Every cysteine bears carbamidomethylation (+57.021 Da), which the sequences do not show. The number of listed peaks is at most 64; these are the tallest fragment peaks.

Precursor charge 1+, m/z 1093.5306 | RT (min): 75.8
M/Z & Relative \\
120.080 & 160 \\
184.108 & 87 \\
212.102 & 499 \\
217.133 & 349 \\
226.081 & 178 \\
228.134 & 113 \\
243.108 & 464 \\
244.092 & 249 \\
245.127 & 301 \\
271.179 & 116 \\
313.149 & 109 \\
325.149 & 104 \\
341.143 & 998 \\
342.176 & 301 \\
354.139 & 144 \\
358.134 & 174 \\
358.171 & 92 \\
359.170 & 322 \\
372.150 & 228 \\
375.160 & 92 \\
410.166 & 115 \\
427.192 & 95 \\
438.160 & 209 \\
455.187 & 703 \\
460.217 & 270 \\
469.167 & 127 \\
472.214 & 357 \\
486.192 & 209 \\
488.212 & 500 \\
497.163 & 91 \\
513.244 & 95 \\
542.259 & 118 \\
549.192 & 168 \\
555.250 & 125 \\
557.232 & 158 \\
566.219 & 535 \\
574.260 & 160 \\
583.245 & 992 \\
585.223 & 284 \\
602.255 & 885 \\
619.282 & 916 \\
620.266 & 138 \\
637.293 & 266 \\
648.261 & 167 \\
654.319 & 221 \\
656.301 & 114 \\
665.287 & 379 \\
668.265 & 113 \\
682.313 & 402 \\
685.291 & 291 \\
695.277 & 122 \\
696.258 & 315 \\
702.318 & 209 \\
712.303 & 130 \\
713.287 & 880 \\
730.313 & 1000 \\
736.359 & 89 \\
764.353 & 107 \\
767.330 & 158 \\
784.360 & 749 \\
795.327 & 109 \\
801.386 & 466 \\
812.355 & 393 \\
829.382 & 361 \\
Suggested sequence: FPNENQVVF, confident
Explained intensity: 56%
Bond coverage: 6 of 8
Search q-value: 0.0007
Observed mass: 1092.523 Da
Peak identities: 120.080 imm. F; 217.133 a2; 245.127 b2; 341.143 int(PNE); 342.176 int(NQV); 354.139 int(ENQ-H2O); 358.134 int(NEN); 359.170 b3; 372.150 int(ENQ); 455.187 int(PNEN); 460.217 a4; 486.192 int(NENQ); 488.212 b4; 574.260 a5; 583.245 int(PNENQ); 585.223 b5-NH3; 602.255 b5; 682.313 int(PNENQV); 702.318 a6; 712.303 b6-H2O; 713.287 b6-NH3; 730.313 b6; 801.386 a7; 812.355 b7-NH3; 829.382 b7

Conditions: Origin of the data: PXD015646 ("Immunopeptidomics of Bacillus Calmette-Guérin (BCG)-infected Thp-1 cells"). PMA-differentiated THP-1 cells infected with BCG-GFP; lysis, immunoprecipitation with W6/32 (HLA class I), acid elution, RP-HPLC cleanup into two pooled fractions (odd/even); nanoLC-MS/MS on Orbitrap Fusion Lumos, HCD, searched with no enzyme specificity. Recorded for this sample: organism: Homo sapiens infected with Mycobacterium bovis BCG; strain: THP-1; material: macrophage-like cells (PMA-differentiated); treatment: infection with BCG-GFP; extract: HLA class I-bound peptides (W6/32 immunoprecipitation); fraction: pooled odd HPLC fractions. Proteolytic digestion was not part of the sample preparation. Mass spectrometer used: Orbitrap Fusion Lumos.